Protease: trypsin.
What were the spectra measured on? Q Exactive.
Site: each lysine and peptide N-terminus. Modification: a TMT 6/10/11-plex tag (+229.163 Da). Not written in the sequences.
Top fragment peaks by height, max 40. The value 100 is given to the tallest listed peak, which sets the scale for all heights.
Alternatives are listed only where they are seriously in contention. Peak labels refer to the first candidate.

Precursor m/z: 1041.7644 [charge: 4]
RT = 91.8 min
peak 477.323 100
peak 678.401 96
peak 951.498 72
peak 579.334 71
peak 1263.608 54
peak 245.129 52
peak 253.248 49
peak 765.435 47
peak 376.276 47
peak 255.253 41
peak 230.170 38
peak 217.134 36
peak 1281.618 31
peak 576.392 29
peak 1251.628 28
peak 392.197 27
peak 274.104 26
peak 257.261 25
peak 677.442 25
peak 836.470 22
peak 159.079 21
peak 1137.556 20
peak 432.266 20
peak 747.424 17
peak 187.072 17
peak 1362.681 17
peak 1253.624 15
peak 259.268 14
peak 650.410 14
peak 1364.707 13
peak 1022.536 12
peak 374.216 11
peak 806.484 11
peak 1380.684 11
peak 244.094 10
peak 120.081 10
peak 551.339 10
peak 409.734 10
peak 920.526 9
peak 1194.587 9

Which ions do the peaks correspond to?
120.081 -> immonium F | 187.072 -> int(AD) | 217.134 -> int(PF-28) | 230.170 -> whole tag | 244.094 -> int(EN) | 245.129 -> int(PF) | 274.104 -> int(SAD) | 376.276 -> y1 | 392.197 -> int(PFF) | 432.266 -> b2 | 477.323 -> y2 | 551.339 -> a3 | 576.392 -> y3 | 579.334 -> b3 | 650.410 -> a4 | 677.442 -> y4 | 678.401 -> b4 | 747.424 -> b5-18 | 765.435 -> b5 | 806.484 -> y5 | 836.470 -> b6 | 920.526 -> y6 | 951.498 -> b7 | 1022.536 -> b8 | 1137.556 -> b9 | 1194.587 -> b10 | 1251.628 -> y9 | 1253.624 -> a11 | 1263.608 -> b11-18 | 1281.618 -> b11 | 1362.681 -> b12-18 | 1364.707 -> y10 | 1380.684 -> b12

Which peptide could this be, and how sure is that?
TTFVSADADGSVPFFWGTDADGNLVLSDENETVTK, very strong, 99%

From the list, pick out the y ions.
y1, y2, y3, y4, y5, y6, y9 and y10.

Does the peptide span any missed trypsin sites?
No site was missed.